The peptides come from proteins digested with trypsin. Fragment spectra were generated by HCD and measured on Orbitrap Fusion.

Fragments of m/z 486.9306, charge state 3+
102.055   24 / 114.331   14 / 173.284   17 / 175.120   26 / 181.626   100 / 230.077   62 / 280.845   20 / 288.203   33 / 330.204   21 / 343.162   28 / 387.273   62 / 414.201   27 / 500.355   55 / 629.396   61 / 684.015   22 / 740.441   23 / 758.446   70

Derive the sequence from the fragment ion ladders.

Charge 3+ and m/z 486.9306 put the neutral mass of the precursor at 1457.770 Da.

With water plus a proton (19.018) as the starting point, the y ladder from the C-terminus reads:
y1 175.120: +156.102 = R
y2 288.203: +113.083 = L/I
y3 387.273: +99.070 = V
y4 500.355: +113.082 = L/I
y5 629.396: +129.041 = E
y6 758.446: +129.050 = E
From the final y ion to the full peptide (MH+): 700.33 = an unread stretch

b series, N-terminal residue first, counted from a proton (1.007):
b2 230.077: +229.070 = tentatively D + N, order unknown
b3 343.162: +113.085 = L/I
b4 414.201: +71.039 = A

From b 414.201, y 758.446 and the neutral mass: 287.14 = tentatively M + R, or T + W, order unknown

Sequence with mass gaps: [229.070]LA[287.14]EELVLR. L is written for L/I.

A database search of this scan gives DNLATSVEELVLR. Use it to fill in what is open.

229.070: DN, 229.070 by calculation
287.14: TSV, 287.148 by calculation
Its calculated mass is 1457.773 Da, and the precursor gives 1457.770.

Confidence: very strong
Ion assignments:
* 758.446 = y6
* 387.273 = y3
* 230.077 = b2
* 629.396 = y5
* 500.355 = y4
* 288.203 = y2
* 343.162 = b3
* 414.201 = b4
* 175.120 = y1
* 102.055 = imm(E)
* 740.441 = y6-H2O